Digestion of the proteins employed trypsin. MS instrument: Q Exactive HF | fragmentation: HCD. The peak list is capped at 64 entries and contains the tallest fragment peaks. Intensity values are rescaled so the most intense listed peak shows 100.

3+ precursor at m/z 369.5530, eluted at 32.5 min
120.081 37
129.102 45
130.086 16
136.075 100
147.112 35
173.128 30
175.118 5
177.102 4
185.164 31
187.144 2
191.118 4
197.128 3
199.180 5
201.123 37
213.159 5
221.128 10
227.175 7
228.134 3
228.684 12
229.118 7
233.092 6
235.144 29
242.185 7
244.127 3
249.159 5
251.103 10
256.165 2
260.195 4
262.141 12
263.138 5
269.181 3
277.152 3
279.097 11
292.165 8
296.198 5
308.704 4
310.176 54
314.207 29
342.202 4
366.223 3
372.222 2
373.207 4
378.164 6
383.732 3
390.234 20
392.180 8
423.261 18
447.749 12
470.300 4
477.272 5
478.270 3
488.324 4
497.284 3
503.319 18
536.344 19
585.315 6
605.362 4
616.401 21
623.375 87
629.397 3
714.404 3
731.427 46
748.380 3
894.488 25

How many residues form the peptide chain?
9 amino acid residues.

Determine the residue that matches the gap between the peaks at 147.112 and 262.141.
The difference is 115.029, which corresponds to aspartate (D), residue mass 115.027.

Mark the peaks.
y1 147.112
y2 262.141
y3 390.234
y4 503.319
y5 616.401
y5(2+) 308.704
y6 731.427
y6(2+) 366.223
y7 894.488
y7(2+) 447.749
y8(2+) 497.284
b2 213.159
b7(2+) 423.261
y1-H2O 129.102
y1-NH3 130.086
y2-H2O 244.127
y3-H2O 372.222
y3-NH3 373.207
y6-NH3 714.404
a2 185.164
int LL-CO 199.180
int DL-CO 201.123
int LL 227.175
int DL 229.118
int VY-CO 235.144
int LK 242.185
int YD-CO 251.103
int VY 263.138
int YD 279.097
int DLL 342.202
int VYD 378.164
int YDL 392.180
imm(Y) 136.075

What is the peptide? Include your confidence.
IVYDLLKDK
Probability correct: 99%